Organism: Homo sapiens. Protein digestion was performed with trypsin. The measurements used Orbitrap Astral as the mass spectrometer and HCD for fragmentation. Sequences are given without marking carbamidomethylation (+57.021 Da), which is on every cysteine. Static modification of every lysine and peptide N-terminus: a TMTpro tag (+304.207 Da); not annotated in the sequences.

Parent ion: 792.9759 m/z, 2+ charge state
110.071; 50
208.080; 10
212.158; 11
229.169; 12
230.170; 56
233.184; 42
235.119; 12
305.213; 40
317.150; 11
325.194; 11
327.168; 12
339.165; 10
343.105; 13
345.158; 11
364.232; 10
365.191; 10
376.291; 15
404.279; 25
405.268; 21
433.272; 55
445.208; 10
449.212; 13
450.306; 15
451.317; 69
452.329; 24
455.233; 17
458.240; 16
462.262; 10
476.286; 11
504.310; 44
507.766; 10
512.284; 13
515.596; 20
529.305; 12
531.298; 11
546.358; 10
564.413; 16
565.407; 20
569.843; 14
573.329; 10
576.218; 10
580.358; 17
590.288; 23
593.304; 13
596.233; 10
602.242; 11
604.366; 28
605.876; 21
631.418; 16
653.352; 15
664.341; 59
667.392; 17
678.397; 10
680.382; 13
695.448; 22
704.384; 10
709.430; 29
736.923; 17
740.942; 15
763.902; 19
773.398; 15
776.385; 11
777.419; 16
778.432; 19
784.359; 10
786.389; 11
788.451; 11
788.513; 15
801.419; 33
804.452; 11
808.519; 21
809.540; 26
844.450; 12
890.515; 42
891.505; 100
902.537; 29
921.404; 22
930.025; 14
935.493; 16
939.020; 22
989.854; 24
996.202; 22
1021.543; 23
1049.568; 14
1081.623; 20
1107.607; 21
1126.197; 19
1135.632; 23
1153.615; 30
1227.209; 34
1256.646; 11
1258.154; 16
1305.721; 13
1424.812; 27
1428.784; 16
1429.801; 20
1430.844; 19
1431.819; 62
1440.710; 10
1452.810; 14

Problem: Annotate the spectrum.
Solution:
* 305.21 = intact tag
* 433.27 = b1
* 451.32 = y1
* 504.31 = b2
* 564.41 = y2
* 664.34 = b3
* 695.45 = y3
* 777.42 = b4
* 808.52 = y4
* 890.52 = b5
* 1021.54 = b6
* 1081.62 = y6
* 1135.63 = y7-NH3

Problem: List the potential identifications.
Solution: QACILMIK
Reliability: near certain

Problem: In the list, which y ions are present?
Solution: y1, y2, y3, y4 and y6.

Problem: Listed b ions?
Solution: b1, b2, b3, b4, b5 and b6.

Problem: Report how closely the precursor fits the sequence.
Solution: Since the calculated m/z is 792.9767, the error works out to -1.0 ppm.

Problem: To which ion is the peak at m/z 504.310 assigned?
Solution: The signal at m/z 504.310 is annotated b2: the first 2 residues (QA), charge 1+.